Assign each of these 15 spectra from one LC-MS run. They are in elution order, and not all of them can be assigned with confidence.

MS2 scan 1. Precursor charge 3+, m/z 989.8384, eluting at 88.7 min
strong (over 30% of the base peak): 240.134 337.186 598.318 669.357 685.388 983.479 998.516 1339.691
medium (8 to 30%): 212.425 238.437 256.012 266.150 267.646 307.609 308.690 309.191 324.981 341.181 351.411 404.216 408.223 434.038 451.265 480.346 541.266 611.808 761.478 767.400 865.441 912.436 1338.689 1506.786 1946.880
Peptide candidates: {"ADQPKTEAAAPAAAPAPAPAATPTDPALAEGK": 0.90}
Protein match: Cytochrome c-555, membrane-bound (CT0073, Q8KG95)
Position in protein: 37-68
Ion assignments:
404.216 y4
685.388 y7 +PAL
998.516 y10 +PTD
1338.689 y14
1506.786 y16 +PA
912.436 b9
983.479 b10 +A
611.808 b13^2 +PAA
240.134 AAP internal
266.150 PAP internal
337.186 APAP internal
341.181 PAAT internal
408.223 PAAAP internal
598.318 PKTEAA internal
1339.691 y14+i

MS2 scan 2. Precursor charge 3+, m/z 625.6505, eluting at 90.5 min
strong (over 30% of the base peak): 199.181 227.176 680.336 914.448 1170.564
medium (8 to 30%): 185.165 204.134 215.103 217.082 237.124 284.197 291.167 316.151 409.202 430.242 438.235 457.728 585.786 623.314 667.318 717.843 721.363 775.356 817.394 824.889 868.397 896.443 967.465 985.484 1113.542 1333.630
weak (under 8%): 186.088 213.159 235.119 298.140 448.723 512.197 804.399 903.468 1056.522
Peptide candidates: {"IIVDTYGGAAPHGGGAFSGK": 0.99}
Protein match: S-adenosylmethionine synthase (metK, Q8KEG7)
Position in protein: 263-282
Ion assignments:
204.134 y2 +GK
291.167 y3 +S
438.235 y4 +F
623.314 y7 +GGA
680.336 y8 +G
817.394 y9 +H
409.202 y9^2
914.448 y10 +P
457.728 y10^2
985.484 y11 +A
1056.522 y12 +A
1113.542 y13 +G
1170.564 y14 +G
585.786 y14^2
1333.630 y15 +Y
667.318 y15^2
717.843 y16^2 +T
775.356 y17^2 +D
824.889 y18^2 +V
227.176 b2 +II
896.443 y10-H2O
448.723 y10-H2O^2
199.181 a2
185.165 IV-CO internal
186.088 GGA internal
213.159 IV internal
215.103 VD internal
217.082 DT internal
235.119 PH internal
298.140 VDT-H2O internal
316.151 VDT internal

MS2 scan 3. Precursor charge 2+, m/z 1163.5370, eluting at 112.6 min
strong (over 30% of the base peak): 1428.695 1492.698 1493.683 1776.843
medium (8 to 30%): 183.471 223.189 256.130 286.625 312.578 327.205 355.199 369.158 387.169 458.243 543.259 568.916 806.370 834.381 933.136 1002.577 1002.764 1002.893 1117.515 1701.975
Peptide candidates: {"MPSAVGYQPTLSTEM[Oxidation]GELQDR": 0.60}
Ion assignments:
1492.698 y13
387.169 b4
543.259 b6 +VG
834.381 b8 +YQ
1117.515 y10-CH4SO
1428.695 y13-CH4SO
1776.843 y16-CH4SO
369.158 b4-H2O

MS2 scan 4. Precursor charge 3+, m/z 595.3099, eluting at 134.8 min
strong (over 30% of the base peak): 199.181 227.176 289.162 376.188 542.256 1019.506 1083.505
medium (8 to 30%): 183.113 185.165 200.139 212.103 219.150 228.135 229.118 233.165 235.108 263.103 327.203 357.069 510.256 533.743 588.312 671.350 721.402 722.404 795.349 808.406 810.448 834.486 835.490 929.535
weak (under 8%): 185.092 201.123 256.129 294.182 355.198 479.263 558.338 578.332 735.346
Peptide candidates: {"LILDFVPNHM[Oxidation]ALDNR": 0.90}
Protein match: Alpha-amylase family protein (CT0340, Q8KFI6)
Position in protein: 72-86
Ion assignments:
289.162 y2 +NR
588.312 y5 +ALD
735.346 y6 +M[Oxidation]
1083.505 y9 +PNH
542.256 y9^2
227.176 b2 +LI
671.350 y6-CH4SO
808.406 y7-CH4SO
1019.506 y9-CH4SO
510.256 y9-CH4SO^2
533.743 y9-NH3^2
199.181 a2
201.123 LD-CO internal
212.103 PN internal
229.118 LD internal
235.108 DF-CO internal
263.103 DF internal
376.188 LDF internal

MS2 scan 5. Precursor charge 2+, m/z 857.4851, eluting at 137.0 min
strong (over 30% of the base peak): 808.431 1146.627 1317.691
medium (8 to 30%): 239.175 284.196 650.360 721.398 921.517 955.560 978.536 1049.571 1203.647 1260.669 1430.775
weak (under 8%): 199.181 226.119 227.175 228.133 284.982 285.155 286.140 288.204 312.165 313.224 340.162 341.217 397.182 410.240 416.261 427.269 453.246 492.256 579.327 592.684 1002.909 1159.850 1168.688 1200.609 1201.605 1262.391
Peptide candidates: {"VAIIGGGPAGLSAAYQLR": 0.99}
Ion assignments:
288.204 y2 +LR
416.261 y3 +Q
579.327 y4 +Y
650.360 y5 +A
721.398 y6 +A
808.431 y7 +S
921.517 y8 +L
978.536 y9 +G
1049.571 y10 +A
1146.627 y11 +P
1203.647 y12 +G
1260.669 y13 +G
1317.691 y14 +G
1430.775 y15 +I
284.196 b3 +VAI
199.181 II-CO internal
226.119 GPA internal
227.175 II internal
228.133 IGG internal
285.155 IGGG internal
341.217 IIGG internal

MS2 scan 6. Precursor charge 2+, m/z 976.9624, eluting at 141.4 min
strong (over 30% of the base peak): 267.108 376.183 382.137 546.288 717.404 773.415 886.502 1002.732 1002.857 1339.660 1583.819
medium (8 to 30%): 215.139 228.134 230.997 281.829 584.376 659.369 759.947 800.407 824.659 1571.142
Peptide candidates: {"ASMPGM[Oxidation]M[Oxidation]DTILNLGLNDK": 0.70, "ASM[Oxidation]PGMM[Oxidation]DTILNLGLNDK": 0.10, "ASM[Oxidation]PGM[Oxidation]MDTILNLGLNDK": 0.05}
Localization is not certain.
Protein match: Pyruvate, phosphate dikinase (ppd, Q8KBV0)
Position in protein: 114-131
Ion assignments, taking the likeliest candidate:
376.183 y3 +NDK
546.288 y5 +GL
659.369 y6 +L
773.415 y7 +N
886.502 y8 +L

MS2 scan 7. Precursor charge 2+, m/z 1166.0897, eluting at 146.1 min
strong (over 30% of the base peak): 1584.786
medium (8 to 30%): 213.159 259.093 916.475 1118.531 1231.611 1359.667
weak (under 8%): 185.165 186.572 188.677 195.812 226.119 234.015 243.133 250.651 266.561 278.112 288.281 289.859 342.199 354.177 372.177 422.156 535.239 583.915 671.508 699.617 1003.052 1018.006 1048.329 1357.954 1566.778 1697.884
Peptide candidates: {"VLEEYLPQQLSDEEVEAAIR": 0.90}
Protein match: GatB/Yqey family protein (CT0607, Q8KES5)
Position in protein: 89-108
Ion assignments:
916.475 y8
1118.531 y10 +SD
1231.611 y11 +L
1359.667 y12 +Q
1584.786 y14 +PQ
1697.884 y15 +L
213.159 b2 +VL
342.199 b3 +E
1566.778 y14-H2O
185.165 a2
226.119 PQ internal
243.133 LE internal
259.093 EE internal
354.177 PQQ internal
372.177 LEE internal
422.156 EEY internal
535.239 LEEY internal

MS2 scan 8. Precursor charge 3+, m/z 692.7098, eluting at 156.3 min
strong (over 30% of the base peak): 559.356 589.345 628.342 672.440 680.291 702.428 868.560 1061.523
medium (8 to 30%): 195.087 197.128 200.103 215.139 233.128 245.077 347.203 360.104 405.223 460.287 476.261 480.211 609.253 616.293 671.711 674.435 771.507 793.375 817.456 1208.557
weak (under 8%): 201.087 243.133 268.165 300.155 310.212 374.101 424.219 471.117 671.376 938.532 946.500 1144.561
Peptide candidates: {"HGPIALIDEDM[Oxidation]PVIVIATR": 0.99}
Protein match: Glutamine--fructose-6-phosphate aminotransferase [isomerizing] (glmS, Q8KG38)
Position in protein: 510-528
Ion assignments:
347.203 y3 +ATR
460.287 y4 +I
559.356 y5 +V
672.440 y6 +I
771.507 y7 +V
868.560 y8 +P
195.087 b2 +HG
405.223 b4 +PI
476.261 b5 +A
589.345 b6 +L
702.428 b7 +I
817.456 b8 +D
946.500 b9 +E
1061.523 b10 +D
1208.557 b11 +M[Oxidation]
1144.561 b11-CH4SO
674.435 a7
671.376 prec-CH4SO^3
197.128 PV internal
245.077 DE internal
268.165 GPI internal
310.212 PVI internal
360.104 DED internal
671.711 prec-CH4SO^3+i

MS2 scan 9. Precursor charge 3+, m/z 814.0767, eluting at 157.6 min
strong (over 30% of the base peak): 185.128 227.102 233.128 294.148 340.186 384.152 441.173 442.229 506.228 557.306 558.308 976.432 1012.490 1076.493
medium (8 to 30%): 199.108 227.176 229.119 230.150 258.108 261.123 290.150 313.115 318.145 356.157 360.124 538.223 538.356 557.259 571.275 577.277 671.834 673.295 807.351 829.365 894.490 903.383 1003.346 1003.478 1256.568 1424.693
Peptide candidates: {"ALAGEPELLLLDEPTASVDPDM[Oxidation]K": 0.90}
Protein match: ABC transporter, ATP-binding protein (CT2105, Q8KAQ1)
Position in protein: 152-174
Ion assignments:
294.148 y2 +M[Oxidation]K
506.228 y4 +PD
807.351 y7 +SVD
1076.493 y10 +PTA
185.128 b2 +AL
442.229 b5 +AGE
894.490 b9
230.150 y2-CH4SO
557.259 y5-CH4SO
1012.490 y10-CH4SO
1256.568 y12-CH4SO
258.108 AGE internal
340.186 PEL internal
360.124 PDM[Oxidation] internal
571.275 PTASVD internal

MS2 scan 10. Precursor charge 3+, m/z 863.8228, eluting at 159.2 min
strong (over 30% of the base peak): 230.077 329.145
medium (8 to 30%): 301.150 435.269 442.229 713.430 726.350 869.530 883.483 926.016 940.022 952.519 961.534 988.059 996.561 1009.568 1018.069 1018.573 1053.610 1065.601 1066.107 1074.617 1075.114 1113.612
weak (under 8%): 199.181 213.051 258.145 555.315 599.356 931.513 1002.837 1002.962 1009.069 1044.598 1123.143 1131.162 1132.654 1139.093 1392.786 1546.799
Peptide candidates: {"DNVILIAATNRPDVLDSALLRPGR": 0.90}
Protein match: ATP-dependent zinc metalloprotease FtsH (ftsH-2, Q8KFM5)
Position in protein: 346-369
Ion assignments:
869.530 y8
435.269 y8^2
926.016 y17^2
961.534 y18^2 +A
1018.069 y19^2 +I
1074.617 y20^2 +L
1131.162 y21^2 +I
230.077 b2 +DN
329.145 b3 +V
442.229 b4 +I
555.315 b5 +L
952.519 y18-H2O^2
1009.069 y19-H2O^2
1009.568 y19-NH3^2
1065.601 y20-H2O^2
1066.107 y20-NH3^2
213.051 b2-NH3
301.150 a3
1018.573 y19^2+i
1075.114 y20^2+i

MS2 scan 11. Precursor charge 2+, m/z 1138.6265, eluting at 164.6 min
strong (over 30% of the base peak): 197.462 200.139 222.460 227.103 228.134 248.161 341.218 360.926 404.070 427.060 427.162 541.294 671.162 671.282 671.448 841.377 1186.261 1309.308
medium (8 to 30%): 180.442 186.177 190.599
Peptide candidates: {"NLIAEVNASRPTAVNLFFATK": 0.60}
Ion assignments:
248.161 y2 +TK
228.134 b2 +NL
341.218 b3 +I
541.294 b5 +AE
200.139 a2

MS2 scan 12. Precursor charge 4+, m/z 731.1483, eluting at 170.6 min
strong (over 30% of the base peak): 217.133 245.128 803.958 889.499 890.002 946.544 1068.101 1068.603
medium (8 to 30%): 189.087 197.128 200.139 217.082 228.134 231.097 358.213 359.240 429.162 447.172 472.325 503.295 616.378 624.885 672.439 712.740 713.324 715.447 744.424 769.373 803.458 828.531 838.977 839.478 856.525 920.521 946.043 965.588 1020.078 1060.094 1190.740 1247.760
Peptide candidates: {"TDTEINLPFITATQEGPKHLVINLTR": 0.99}
Protein match: Chaperone protein DnaK (dnaK, Q8KEP3)
Position in protein: 270-295
Ion assignments:
503.295 y4
616.378 y5 +I
715.447 y6 +V
828.531 y7 +L
965.588 y8 +H
1190.740 y10 +PK
1247.760 y11 +G
803.458 y14^2 +TQE
838.977 y15^2 +A
889.499 y16^2 +T
946.043 y17^2 +I
1068.101 y19^2 +PF
217.082 b2 +TD
447.172 b4 +TE
744.424 y13-NH3^2
429.162 b4-H2O
769.373 b7-H2O
189.087 a2
358.213 LPF internal
839.478 y15^2+i
890.002 y16^2+i
946.544 y17^2+i
Likely interfering peptide: LGAENPADTSGLFTM[Oxidation]TVLALR [z=3] - y3 359.240, y4 472.325, y6 672.439, y8 920.521

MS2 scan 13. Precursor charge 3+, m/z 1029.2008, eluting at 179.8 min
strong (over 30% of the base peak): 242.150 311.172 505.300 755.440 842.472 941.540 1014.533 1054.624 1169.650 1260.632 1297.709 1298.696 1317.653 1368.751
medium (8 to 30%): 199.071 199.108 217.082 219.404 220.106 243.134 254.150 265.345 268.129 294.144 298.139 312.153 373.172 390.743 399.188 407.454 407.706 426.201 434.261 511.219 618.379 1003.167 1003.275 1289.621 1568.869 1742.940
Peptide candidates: {"AGIESLDTVTAPTSSSSLAQDIVSHLASSIK": 0.90}
Protein match: Uncharacterized protein (CT0397, Q8KFD0)
Position in protein: 322-352
Ion assignments:
434.261 y4
505.300 y5 +A
618.379 y6 +L
755.440 y7 +H
842.472 y8 +S
941.540 y9 +V
1054.624 y10 +I
1169.650 y11 +D
1297.709 y12 +Q
1368.751 y13 +A
1568.869 y15 +SL
1742.940 y17 +SS
1014.533 y20^2 +PTS
242.150 b3 +AGI
1317.653 b27-H2O^2
199.071 ES-H2O internal
199.108 PT internal
217.082 ES internal
243.134 IE internal
373.172 PTSS internal

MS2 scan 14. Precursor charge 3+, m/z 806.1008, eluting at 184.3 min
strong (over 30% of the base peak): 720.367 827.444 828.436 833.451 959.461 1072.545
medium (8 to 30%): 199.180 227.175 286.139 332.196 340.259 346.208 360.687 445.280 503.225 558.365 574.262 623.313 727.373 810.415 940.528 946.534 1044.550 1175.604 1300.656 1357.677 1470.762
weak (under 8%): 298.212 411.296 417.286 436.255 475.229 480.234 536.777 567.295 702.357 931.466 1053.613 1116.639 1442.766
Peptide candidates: {"NLRDIDTMILDGLIIPGGYGAAK": 0.99}
Protein match: Es1 family protein (CT1680, Q8KBV2)
Position in protein: 78-100
Ion assignments:
346.208 y4
623.313 y7 +GGY
720.367 y8 +P
360.687 y8^2
833.451 y9 +I
946.534 y10 +I
1116.639 y12 +GL
727.373 b6
959.461 b8 +TM
480.234 b8^2
1072.545 b9 +I
536.777 b9^2
1300.656 b11 +LD
1357.677 b12 +G
1470.762 b13 +L
810.415 b7-H2O
931.466 a8
1044.550 a9
1442.766 a13
286.139 LDG internal
503.225 PGGYGA internal
Likely interfering peptide: LILAFILPPAAVMNK [z=2] - b2 227.175, b3 340.259, b4 411.296, b5 558.365, y8 827.444, y9 940.528, y10 1053.613

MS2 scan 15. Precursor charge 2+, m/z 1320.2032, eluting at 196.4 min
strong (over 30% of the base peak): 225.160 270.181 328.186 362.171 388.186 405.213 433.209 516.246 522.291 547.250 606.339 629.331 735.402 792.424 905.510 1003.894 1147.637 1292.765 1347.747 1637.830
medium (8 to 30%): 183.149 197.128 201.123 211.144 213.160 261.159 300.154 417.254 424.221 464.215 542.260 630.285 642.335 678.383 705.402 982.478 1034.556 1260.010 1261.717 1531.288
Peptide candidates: {"VAVFDLGGGTFDISILELGGGVFEVK": 0.90}
Protein match: Chaperone protein DnaK (dnaK, Q8KEP3)
Position in protein: 187-212
Ion assignments:
522.291 y4
678.383 y6 +GV
735.402 y7 +G
792.424 y8 +G
905.510 y9 +L
1034.556 y10 +E
1147.637 y11 +L
1347.747 y13 +SI
270.181 b3 +VAV
417.254 b4 +F
300.154 ELG internal
362.171 VFD internal
433.209 AVFD internal

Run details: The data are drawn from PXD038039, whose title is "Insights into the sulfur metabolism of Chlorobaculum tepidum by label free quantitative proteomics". Sample from Chlorobaculum tepidum TLS. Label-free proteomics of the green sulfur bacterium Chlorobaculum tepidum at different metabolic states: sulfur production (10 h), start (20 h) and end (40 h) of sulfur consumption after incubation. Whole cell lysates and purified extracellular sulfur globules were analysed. Conditions of this sample: material: whole cell lysate; time: 40 hours post incubation. Protease used: trypsin. Ion dissociation was performed by HCD.